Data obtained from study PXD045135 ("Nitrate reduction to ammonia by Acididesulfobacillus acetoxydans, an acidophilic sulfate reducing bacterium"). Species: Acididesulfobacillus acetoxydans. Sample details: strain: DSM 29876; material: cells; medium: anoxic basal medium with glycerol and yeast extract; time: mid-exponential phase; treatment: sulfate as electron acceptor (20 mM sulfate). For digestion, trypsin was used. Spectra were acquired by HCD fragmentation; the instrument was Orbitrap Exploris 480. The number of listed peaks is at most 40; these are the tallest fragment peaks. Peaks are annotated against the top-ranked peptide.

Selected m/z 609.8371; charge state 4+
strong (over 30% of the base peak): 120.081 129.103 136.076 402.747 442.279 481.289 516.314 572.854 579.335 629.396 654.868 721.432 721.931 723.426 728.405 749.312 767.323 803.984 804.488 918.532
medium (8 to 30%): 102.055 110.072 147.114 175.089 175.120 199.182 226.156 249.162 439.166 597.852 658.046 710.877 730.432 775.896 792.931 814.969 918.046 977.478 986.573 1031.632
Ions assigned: 175.120 y1 +R | 442.279 y4 +PAV | 579.335 y5 +H | 804.488 y7 +PK | 402.747 y7^2 | 918.532 y8 +N | 516.314 y9^2 +L | 572.854 y10^2 +L | 629.396 y11^2 +L | 730.432 y12^2 +W(+15.99) | 767.323 b7 | 749.312 b7-H2O | 226.156 internal PK | 102.055 E immonium | 110.072 H immonium | 136.076 Y immonium
Best match: DSGEKSYPIW(+15.99)LLLNPKHPAVR [high]
Modifications: oxidation on W10 | Molecular formula: C112H174N30O31 | Calculated mass: 2435.2961 Da | Mass error: +9.5 ppm | Intensity explained: 48% | Bond coverage: 10 of 20 | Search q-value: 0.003 | Protein: Uncharacterized protein (DEACI_0572, A0A8S0VVP9) | Species: Acididesulfobacillus acetoxydans | Measured neutral mass: 2435.319 Da